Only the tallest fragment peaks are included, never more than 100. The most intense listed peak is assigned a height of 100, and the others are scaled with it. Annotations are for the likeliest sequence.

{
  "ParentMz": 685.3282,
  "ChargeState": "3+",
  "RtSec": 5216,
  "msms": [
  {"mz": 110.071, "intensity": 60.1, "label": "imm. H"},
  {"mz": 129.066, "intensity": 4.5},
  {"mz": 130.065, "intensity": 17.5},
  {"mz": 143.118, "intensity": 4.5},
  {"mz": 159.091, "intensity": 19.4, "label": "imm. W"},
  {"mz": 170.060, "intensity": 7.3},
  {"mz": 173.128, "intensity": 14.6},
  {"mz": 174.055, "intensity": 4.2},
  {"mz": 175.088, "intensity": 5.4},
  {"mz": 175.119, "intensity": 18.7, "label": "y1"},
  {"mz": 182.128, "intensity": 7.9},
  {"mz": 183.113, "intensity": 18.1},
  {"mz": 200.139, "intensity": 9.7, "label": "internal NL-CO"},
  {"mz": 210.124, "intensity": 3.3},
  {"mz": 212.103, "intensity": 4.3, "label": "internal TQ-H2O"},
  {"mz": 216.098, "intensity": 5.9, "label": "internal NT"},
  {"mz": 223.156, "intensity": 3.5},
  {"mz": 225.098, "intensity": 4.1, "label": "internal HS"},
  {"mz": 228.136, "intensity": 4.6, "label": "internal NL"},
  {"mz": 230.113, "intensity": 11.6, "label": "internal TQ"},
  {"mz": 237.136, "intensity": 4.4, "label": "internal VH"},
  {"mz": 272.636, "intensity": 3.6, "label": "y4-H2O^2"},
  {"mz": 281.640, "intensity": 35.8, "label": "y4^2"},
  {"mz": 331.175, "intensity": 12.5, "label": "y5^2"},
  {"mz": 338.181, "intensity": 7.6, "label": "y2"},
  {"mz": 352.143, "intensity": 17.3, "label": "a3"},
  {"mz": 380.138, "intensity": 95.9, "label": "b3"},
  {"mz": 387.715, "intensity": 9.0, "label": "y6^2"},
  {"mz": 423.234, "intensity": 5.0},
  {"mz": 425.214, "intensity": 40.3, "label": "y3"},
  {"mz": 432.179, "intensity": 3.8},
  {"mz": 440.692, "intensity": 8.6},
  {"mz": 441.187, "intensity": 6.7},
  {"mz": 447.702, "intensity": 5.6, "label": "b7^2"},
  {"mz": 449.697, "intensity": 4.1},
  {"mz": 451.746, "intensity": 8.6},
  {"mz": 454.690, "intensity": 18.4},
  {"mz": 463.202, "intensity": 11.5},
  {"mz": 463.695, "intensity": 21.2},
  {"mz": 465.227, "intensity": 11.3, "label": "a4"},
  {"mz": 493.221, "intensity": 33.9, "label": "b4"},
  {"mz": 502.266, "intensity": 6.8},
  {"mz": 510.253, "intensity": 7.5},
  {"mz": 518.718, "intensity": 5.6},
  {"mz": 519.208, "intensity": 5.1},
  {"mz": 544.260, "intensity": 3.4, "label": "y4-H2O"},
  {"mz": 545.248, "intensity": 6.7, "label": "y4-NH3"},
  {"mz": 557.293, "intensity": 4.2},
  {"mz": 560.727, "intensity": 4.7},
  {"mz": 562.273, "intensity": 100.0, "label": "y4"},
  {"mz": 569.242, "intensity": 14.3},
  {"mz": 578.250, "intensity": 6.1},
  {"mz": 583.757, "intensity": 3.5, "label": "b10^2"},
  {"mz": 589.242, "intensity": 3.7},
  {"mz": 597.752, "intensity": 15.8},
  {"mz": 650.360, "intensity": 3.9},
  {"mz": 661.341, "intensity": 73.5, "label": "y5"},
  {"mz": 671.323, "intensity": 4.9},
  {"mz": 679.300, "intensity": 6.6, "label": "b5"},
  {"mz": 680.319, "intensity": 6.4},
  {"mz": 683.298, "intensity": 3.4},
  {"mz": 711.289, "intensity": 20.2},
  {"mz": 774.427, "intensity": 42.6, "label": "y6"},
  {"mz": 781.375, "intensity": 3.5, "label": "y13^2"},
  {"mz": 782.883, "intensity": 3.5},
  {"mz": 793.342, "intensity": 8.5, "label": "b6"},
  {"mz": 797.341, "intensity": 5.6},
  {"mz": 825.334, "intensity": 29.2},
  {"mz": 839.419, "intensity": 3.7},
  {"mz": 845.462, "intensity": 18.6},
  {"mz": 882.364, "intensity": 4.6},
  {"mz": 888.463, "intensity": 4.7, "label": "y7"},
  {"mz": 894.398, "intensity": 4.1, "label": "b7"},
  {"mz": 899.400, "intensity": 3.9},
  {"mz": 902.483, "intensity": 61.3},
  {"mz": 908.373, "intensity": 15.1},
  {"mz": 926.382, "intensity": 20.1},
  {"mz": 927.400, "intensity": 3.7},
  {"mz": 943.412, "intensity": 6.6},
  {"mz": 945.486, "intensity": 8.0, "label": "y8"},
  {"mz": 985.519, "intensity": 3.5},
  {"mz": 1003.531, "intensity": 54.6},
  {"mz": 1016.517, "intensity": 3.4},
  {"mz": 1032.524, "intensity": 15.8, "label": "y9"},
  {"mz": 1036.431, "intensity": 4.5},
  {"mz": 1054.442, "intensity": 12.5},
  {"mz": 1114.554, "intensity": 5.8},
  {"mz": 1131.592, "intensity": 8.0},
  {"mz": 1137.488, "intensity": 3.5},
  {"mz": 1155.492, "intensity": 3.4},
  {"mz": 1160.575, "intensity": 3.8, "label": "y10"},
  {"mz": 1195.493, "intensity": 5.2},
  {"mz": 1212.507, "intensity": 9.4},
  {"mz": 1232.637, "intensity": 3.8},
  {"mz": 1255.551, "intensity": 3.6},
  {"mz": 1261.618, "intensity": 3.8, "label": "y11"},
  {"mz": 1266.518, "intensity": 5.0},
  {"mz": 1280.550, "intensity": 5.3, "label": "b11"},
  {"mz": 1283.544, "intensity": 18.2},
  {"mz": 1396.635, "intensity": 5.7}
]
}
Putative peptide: C[Pyro-carbamidomethyl]VHIWNTQSGNLVHSYR [moderate]
Observed mass: 2052.963 Da

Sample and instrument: The peptides result from digestion with trypsin. Fragmentation mode: HCD.